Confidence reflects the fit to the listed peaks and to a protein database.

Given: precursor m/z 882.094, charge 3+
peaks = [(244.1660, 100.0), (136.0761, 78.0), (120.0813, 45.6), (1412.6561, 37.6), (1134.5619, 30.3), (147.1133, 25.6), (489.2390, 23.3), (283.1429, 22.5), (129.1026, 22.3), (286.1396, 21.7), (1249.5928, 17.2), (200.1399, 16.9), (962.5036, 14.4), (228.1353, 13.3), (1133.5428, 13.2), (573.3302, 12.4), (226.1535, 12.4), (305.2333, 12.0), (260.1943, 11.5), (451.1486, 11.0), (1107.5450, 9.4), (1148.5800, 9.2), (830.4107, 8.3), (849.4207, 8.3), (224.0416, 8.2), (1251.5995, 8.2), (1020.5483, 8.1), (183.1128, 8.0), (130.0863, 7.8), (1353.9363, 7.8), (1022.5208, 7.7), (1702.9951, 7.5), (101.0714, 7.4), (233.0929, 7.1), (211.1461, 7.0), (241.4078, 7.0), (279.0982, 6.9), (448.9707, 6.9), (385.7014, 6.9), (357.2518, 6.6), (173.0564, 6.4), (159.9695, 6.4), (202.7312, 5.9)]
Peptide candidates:
  QVSTMTSLLDGVYDGDFELSEIPK (probable)
Molecular formula: C116H182N26O42S; Monoisotopic mass: 2643.2626 Da; Share of listed intensity explained: 73%; Bond coverage: 10 of 23; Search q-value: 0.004; From protein: Alpha-acetolactate decarboxylase (alsD, Q04777); Protein positions: 24-47; Order not shown by the fragments: Q1-V2, S3-G11, G15-D16, F17-L19, S20-E21
Marked peaks:
* 244.1660 = y2
* 136.0761 = Y immonium
* 120.0813 = F immonium
* 1412.6561 = y12
* 1134.5619 = y10
* 147.1133 = y1
* 129.1026 = y1-H2O
* 286.1396 = int(LDG)
* 1249.5928 = y11
* 200.1399 = a2
* 962.5036 = y8
* 228.1353 = b2
* 1133.5428 = b11
* 573.3302 = y5
* 226.1535 = y2-H2O
* 451.1486 = int(YDGD)
* 830.4107 = b8-H2O
* 130.0863 = y1-NH3
* 101.0714 = a1
* 211.1461 = int(IP)
* 279.0982 = int(YD)
* 357.2518 = y3
* 173.0564 = int(DG)

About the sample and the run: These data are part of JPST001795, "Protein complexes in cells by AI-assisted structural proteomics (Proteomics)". The biological source of the sample is Bacillus subtilis subsp. subtilis str. 168. Sample details: strain: 168. Protein digestion was performed with trypsin. The mass spectrometer used for acquisition was Q Exactive.